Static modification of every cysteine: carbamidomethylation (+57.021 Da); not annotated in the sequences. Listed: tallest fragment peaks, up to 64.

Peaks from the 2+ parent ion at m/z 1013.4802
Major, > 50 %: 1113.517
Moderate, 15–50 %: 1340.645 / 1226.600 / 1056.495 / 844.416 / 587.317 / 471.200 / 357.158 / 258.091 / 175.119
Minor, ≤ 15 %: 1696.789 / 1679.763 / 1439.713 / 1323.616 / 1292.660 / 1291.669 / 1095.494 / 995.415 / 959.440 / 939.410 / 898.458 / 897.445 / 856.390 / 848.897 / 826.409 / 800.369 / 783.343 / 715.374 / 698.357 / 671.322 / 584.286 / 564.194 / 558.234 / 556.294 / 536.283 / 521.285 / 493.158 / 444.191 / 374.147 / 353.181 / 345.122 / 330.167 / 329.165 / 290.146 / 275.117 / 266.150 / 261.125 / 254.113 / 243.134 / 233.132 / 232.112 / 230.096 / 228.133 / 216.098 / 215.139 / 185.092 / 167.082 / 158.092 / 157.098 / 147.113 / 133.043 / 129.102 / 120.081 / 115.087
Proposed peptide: IESPCVNLGPDEQPTVDR
Certainty: 0.99
Also possible: -
Modifications: only the fixed ones
Theoretical neutral mass: 2024.9473 Da
Error: -0.7 ppm
Bond coverage: 13 of 17
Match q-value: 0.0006
Precursor neutral mass: 2024.946 Da
Labelled peaks: 175.119: y1, 290.146: y2, 587.317: y5, 715.374: y6, 844.416: y7, 959.440: y8, 1056.495: y9, 1113.517: y10, 1226.600: y11, 1340.645: y12, 1439.713: y13, 1696.789: y15, 848.897: y15^2, 243.134: b2, 330.167: b3, 800.369: b7, 158.092: y1-17, 826.409: y7-18, 1323.616: y12-17, 1679.763: y15-17, 215.139: a2, 157.098: int. SP-28, 167.082: int. SP-18, 185.092: int. SP, 228.133: int. NL, 230.096: int. PC-28, 258.091: int. PC, 345.122: int. SPC, 357.158: int. PCV, 374.147: int. CVN, 444.191: int. SPCV, 471.200: int. PCVN, 584.286: int. PCVNL, 133.043: imm. C(cam)

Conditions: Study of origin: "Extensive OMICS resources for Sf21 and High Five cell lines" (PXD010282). Species listed for the study: Spodoptera frugiperda and Trichoplusia ni. Recorded for this sample: strain: Sf21; material: cells; extract: tryptic peptides, high pH reversed-phase prefractionated; method: MaxQuant Andromeda peak list, HCD FTMS. Proteins were subjected to digestion with trypsin. Charge deconvolution was applied to those fragments whose charge was readable.